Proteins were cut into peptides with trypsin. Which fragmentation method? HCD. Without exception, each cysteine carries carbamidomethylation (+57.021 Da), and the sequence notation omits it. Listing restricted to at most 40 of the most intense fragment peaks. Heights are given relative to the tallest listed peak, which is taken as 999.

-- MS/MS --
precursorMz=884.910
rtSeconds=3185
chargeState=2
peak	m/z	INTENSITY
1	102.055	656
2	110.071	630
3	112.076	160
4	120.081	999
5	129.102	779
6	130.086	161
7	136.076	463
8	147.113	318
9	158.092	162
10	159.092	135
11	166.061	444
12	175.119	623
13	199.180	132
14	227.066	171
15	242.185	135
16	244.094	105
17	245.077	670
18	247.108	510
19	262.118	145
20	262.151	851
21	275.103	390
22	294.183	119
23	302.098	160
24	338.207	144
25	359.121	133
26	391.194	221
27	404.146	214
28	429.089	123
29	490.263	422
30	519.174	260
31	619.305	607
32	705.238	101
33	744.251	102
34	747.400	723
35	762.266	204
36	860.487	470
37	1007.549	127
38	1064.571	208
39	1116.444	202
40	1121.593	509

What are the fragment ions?
imm(E) (102.055), imm(F) (120.081), imm(Y) (136.076), y1-NH3 (158.092), y1 (175.119), int ED-H2O (227.066), int LK (242.185), int EGG (244.094), int ED (245.077), a2 (247.108), int GGF (262.118), y2 (262.151), b2 (275.103), int DEG (302.098), int DEGG (359.121), y3 (391.194), b3 (404.146), y4 (490.263), b4 (519.174), y5 (619.305), b6 (705.238), b7-H2O (744.251), y6 (747.400), b7 (762.266), y7 (860.487), y8 (1007.549), y9 (1064.571), y10 (1121.593)

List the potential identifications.
- [Gln->pyro-Glu]-QYEDEGGFLKEVESR - 99%

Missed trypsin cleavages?
1, C-terminal to K10.

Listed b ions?
b2, b3, b4, b6 and b7.

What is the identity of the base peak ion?
At m/z 120.081: imm(F), corresponding to the immonium ion of phenylalanine.

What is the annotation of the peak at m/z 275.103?
m/z 275.103 is assigned as b2, that is, the first 2 residues (QY), charge 1+.